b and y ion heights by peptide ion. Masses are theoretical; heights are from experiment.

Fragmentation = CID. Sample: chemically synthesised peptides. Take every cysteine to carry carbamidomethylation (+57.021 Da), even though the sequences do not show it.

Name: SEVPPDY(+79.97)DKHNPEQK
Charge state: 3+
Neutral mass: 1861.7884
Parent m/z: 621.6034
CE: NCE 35
m/z | intensidad | asignación
217.082 | 8 | b2
316.150 | 7 | b3
725.804 | 5 | y11++
774.330 | 100 | y12++
823.864 | 14 | y13++

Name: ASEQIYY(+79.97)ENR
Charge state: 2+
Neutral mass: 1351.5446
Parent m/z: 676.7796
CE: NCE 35
m/z | intensidad | asignación
288.119 | 2 | b3
289.162 | 4 | y2
412.652 | 4 | y5++
416.178 | 11 | b4
418.204 | 11 | y3
469.194 | 3 | y6++
529.262 | 31 | b5
533.224 | 5 | y7++
597.745 | 8 | y8++
641.261 | 4 | y9++
661.234 | 37 | y4
692.325 | 9 | b6
824.297 | 100 | y5
935.355 | 6 | b7
937.382 | 38 | y6
1064.397 | 6 | b8
1065.440 | 7 | y7
1178.440 | 2 | b9

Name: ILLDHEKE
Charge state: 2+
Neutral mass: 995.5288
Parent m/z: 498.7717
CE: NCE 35
m/z | intensidad | asignación
148.060 | 2 | y1
227.175 | 38 | b2
271.632 | 2 | y4++
276.155 | 6 | y2
340.259 | 4 | b3
385.688 | 23 | y6++
405.198 | 8 | y3
425.245 | 17 | b7++
442.230 | 33 | y7++
455.286 | 13 | b4
542.257 | 14 | y4
592.345 | 9 | b5
657.284 | 23 | y5
721.388 | 8 | b6
770.368 | 100 | y6
849.483 | 14 | b7
883.452 | 10 | y7

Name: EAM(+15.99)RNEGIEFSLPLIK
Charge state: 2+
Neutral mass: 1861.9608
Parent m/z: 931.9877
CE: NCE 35
m/z | intensidad | asignación
470.334 | 53 | y4
583.418 | 12 | y5
670.450 | 12 | y6
745.851 | 6 | b13++
747.309 | 18 | b6
802.393 | 6 | b14++
817.518 | 29 | y7
858.935 | 12 | b15++
867.466 | 35 | y15++
917.415 | 18 | b8
946.561 | 12 | y8
1046.457 | 24 | b9
1116.666 | 24 | y10
1193.526 | 12 | b10
1245.709 | 6 | y11
1280.558 | 12 | b11
1393.642 | 100 | b12
1603.778 | 12 | b14
1716.863 | 12 | b15

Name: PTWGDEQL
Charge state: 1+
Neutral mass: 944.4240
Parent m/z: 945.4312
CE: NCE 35
m/z | intensidad | asignación
385.187 | 8 | b3
389.203 | 1 | y3
442.208 | 10 | b4
504.230 | 2 | y4
557.235 | 92 | b5
561.251 | 7 | y5
686.278 | 50 | b6
747.331 | 99 | y6
814.337 | 100 | b7
848.378 | 10 | y7

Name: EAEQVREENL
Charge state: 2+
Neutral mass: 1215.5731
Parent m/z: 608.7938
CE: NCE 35
m/z | intensidad | asignación
201.087 | 2 | b2
246.145 | 19 | y2
330.130 | 4 | b3
330.669 | 2 | y5++
357.182 | 4 | b6++
375.187 | 4 | y3
380.203 | 2 | y6++
421.704 | 4 | b7++
444.233 | 7 | y7++
458.188 | 9 | b4
486.225 | 14 | b8++
504.230 | 9 | y4
508.754 | 14 | y8++
543.247 | 100 | b9++
544.273 | 13 | y9++
557.257 | 25 | b5
660.331 | 74 | y5
713.358 | 16 | b6
759.400 | 28 | y6
842.400 | 8 | b7
887.458 | 21 | y7
971.443 | 32 | b8
1016.501 | 8 | y8
1085.486 | 5 | b9
1087.538 | 4 | y9

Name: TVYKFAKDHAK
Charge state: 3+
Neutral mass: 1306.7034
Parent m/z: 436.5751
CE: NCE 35
m/z | intensidad | asignación
147.113 | 1 | y1
201.123 | 12 | b2
218.150 | 1 | y2
355.209 | 5 | y3
408.722 | 2 | y7++
470.236 | 3 | y4
472.769 | 3 | y8++
477.258 | 4 | b8++
545.788 | 24 | b9++
554.301 | 100 | y9++
581.306 | 11 | b10++
603.835 | 5 | y10++
816.436 | 4 | y7

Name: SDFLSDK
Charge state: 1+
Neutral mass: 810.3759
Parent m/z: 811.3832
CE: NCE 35
m/z | intensidad | asignación
262.140 | 2 | y2
349.172 | 22 | y3
350.135 | 18 | b3
462.256 | 8 | y4
463.219 | 16 | b4
550.251 | 7 | b5
609.324 | 100 | y5
665.278 | 7 | b6
724.351 | 3 | y6